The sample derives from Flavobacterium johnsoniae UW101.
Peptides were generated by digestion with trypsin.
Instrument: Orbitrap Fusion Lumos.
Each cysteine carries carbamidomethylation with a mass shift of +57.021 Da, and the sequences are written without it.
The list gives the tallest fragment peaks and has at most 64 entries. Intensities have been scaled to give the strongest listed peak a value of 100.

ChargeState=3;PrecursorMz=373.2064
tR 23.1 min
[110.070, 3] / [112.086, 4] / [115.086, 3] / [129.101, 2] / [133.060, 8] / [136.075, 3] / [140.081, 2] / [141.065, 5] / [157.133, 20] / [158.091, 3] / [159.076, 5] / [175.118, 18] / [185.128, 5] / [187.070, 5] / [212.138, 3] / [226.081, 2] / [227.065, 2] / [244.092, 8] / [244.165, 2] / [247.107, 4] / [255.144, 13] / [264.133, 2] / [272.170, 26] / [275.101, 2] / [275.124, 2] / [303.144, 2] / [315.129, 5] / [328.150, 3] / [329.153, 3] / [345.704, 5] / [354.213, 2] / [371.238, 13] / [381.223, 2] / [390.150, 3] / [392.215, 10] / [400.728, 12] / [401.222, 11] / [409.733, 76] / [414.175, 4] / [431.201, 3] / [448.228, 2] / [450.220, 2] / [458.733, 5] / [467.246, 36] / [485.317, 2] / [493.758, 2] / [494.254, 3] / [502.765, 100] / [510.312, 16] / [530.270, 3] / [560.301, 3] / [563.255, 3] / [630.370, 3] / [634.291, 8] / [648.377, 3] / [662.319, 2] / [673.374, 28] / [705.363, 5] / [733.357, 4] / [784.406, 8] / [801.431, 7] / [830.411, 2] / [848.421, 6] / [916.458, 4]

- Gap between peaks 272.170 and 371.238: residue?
  The residue matching the gap of 99.068 is valine (V), residue mass 99.068.

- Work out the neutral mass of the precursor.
  1116.597 Da, i.e. (m/z − 1.00728) × 3.

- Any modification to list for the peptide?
  No reportable modification.

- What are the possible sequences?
  LADQYRVPR
Conf.: near certain, 99%

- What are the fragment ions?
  {"502.765": "y8^2", "409.733": "y6^2", "467.246": "y7^2", "673.374": "y5-17", "272.170": "y2", "157.133": "a2", "175.118": "y1", "510.312": "y4-17", "255.144": "y2-17", "371.238": "y3", "401.222": "y6-17^2", "244.092": "int(DQ)", "801.431": "y6-17", "187.070": "int(AD)", "345.704": "y5^2", "185.128": "b2", "458.733": "y7-17^2", "159.076": "int(AD-28)", "315.129": "int(ADQ)", "916.458": "y7-17", "112.086": "immonium R-17", "158.091": "y1-17", "563.255": "int(DQYR)", "494.254": "y8-17^2", "136.075": "immonium Y", "448.228": "int(QYR)", "354.213": "y3-17", "493.758": "y8-18^2"}

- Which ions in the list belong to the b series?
  b2.

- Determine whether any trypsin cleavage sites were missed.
  Yes, 1; the enzyme did not cut after R6.

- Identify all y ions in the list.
  y1, y2, y3, y5, y6, y7 and y8.

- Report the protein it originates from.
  Elongation factor G (fusA, A5FMY3), residues 133 to 141.